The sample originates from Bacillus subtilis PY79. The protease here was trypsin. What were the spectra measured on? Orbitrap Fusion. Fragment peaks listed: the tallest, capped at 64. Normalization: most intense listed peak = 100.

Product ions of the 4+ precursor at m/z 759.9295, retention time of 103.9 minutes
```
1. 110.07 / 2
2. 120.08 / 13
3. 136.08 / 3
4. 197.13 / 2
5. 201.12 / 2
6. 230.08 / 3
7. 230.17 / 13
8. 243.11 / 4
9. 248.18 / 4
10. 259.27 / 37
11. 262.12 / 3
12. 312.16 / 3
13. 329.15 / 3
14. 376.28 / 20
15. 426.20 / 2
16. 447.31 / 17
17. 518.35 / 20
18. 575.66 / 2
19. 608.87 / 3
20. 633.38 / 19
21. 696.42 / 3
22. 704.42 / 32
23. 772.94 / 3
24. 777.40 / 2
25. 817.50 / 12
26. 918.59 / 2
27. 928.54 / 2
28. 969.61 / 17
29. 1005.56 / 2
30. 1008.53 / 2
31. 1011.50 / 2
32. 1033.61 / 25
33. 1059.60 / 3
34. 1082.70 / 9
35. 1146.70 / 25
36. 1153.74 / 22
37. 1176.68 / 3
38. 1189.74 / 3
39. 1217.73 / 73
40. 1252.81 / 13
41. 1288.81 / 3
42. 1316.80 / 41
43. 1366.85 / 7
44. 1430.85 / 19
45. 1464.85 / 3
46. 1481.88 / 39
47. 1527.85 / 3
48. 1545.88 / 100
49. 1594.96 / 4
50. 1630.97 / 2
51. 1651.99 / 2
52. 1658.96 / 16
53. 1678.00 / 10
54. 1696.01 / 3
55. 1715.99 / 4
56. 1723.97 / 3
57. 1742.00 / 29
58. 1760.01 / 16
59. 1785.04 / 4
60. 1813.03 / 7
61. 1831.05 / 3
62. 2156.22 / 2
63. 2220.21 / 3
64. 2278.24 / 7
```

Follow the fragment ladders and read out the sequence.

The neutral mass of the precursor (m/z 759.9295, 4+) is 3035.689 Da.

Here is the y series, read from the C-terminus and starting from water plus a proton (19.018):
y1 376.28: +357.26 = K(+229.16)
y2 447.31: +71.03 = A
y3 518.35: +71.04 = A
y4 633.38: +115.03 = D
y5 704.42: +71.04 = A
y6 817.50: +113.08 = L/I
y8 1059.60: +242.10 = a gap, perhaps N + Q
From the last y ion to the whole peptide (MH+): 1977.10 = an unread stretch

b ions read from the N-terminal end; the starting point is a proton (1.007):
b? 918.59: +917.58 = an unread stretch
b? 1033.61: +115.02 = D
b? 1146.70: +113.09 = L/I
b? 1217.73: +71.03 = A
b? 1316.80: +99.07 = V
b? 1430.85: +114.05 = N
b? 1545.88: +115.03 = D
b? 1658.96: +113.08 = L/I
b? 1760.01: +101.05 = T
b? 1831.05: +71.04 = A
b? 2220.21: +389.16 = an unread stretch

Between the cleavages of b 1831.05 and y 1059.60, by the precursor mass: 147.05 = F

Sequence with mass gaps: [917.58 Da]DLAVNDLTAF[242.10 Da]LADAAK(+229.16). L stands for leucine or isoleucine, which have the same mass.

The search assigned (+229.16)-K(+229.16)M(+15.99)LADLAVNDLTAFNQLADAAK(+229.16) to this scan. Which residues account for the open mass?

- (+229.16)-K(+229.16)M(+15.99)LA: calculated 917.577, observed 917.58
- NQ: calculated 242.102, observed 242.10
The whole peptide comes to 3035.693 Da, against 3035.689 measured.

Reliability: high
Interpreted peaks:
- 120.08: F immonium
- 230.08: internal-ND
- 230.17: whole tag
- 243.11: internal-NQ
- 262.12: internal-FN
- 329.15: internal-VND
- 376.28: y1+
- 447.31: y2+
- 518.35: y3+
- 633.38: y4+
- 704.42: y5+
- 817.50: y6+
- 918.59: b4+
- 928.54: y7-NH3+
- 969.61: b5-CH4SO+
- 1033.61: b5+
- 1059.60: y8+
- 1082.70: b6-CH4SO+
- 1146.70: b6+
- 1153.74: b7-CH4SO+
- 1189.74: a7+
- 1217.73: b7+
- 1252.81: b8-CH4SO+
- 1288.81: a8+
- 1316.80: b8+
- 1366.85: b9-CH4SO+
- 1430.85: b9+
- 1481.88: b10-CH4SO+
- 1545.88: b10+
- 1594.96: b11-CH4SO+
- 1630.97: a11+
- 1658.96: b11+
- 1696.01: b12-CH4SO+
- 1742.00: b12-H2O+
- 1760.01: b12+
- 1813.03: b13-H2O+
- 1831.05: b13+
- 2156.22: b16-CH4SO+
- 2220.21: b16+